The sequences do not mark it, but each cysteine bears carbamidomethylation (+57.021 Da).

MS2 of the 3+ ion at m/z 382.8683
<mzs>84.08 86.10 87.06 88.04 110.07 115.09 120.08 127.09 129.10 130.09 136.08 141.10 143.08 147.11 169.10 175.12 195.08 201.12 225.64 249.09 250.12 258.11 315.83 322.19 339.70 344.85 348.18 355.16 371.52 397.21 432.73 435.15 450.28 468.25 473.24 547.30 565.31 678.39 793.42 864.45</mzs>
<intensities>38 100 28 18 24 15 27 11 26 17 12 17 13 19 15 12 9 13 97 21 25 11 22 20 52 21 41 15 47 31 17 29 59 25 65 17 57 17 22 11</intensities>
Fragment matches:
84.08 immonium K-NH3
86.10 immonium L/I
87.06 a1+
88.04 immonium D
115.09 AA-CO internal
120.08 immonium F
129.10 y1-H2O+
130.09 y1-NH3+
141.10 PA-CO internal
143.08 AA internal
147.11 y1+
169.10 PA internal
195.08 b2-NH3+
225.64 y3++
258.11 AAD internal
339.70 y5++
344.85 y9+++
355.16 PAAD internal
397.21 y6++
432.73 y7++
450.28 y3+
468.25 y8++
547.30 y4-H2O+
565.31 y4+
678.39 y5+
793.42 y6+
864.45 y7+
Proposed sequence: NPAADLDFRK
Est. probability: 99%
Other possibilities: none close
PTMs: none
Chemical formula: C50H79N15O16
Calculated mass: 1145.5829 Da
Share of listed intensity explained: 70%
Cleavages seen: 8 of 9
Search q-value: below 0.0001
Protein's organism: Drosophila melanogaster
Neutral mass: 1145.583 Da

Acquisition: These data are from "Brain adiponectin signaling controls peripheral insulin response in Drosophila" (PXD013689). The sample material stems from Drosophila melanogaster. Recorded for this sample: material: whole larvae lysate; extract: anti-Myc immunoprecipitation. Proteins were cut into peptides with trypsin. The instrument was Q Exactive.